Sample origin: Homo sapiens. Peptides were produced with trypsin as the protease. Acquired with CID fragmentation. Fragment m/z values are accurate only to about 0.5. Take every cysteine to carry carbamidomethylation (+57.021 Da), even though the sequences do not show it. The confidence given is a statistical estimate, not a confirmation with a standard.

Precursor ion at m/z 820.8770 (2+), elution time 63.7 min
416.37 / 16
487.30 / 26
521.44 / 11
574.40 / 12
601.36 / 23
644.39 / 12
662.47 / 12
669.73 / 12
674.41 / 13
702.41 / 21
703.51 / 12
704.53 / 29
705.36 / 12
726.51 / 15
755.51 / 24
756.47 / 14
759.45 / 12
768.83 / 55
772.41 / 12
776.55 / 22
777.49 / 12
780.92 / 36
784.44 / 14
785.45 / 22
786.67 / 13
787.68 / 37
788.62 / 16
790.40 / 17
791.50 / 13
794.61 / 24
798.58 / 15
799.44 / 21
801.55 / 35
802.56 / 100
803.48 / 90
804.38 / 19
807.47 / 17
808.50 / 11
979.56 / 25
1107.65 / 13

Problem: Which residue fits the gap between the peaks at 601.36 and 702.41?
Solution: Taking the difference yields 101.05, in agreement with threonine (T), residue mass 101.05.

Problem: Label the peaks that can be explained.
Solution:
416.37	y3
487.30	y4
601.36	y5
662.47	y11 2+ or b6
702.41	y6
703.51	y6 isotope
799.44	y7-NH3
979.56	y8
1107.65	y9

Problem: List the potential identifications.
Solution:
- ESTTDQYNTNALQR - 0.99

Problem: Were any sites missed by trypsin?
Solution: It has none.

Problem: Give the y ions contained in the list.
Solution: y3, y4, y5, y6, y8 and y9.

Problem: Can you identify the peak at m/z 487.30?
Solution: You are looking at y4 at m/z 487.30, which corresponds to the last 4 residues (ALQR), charge 1+.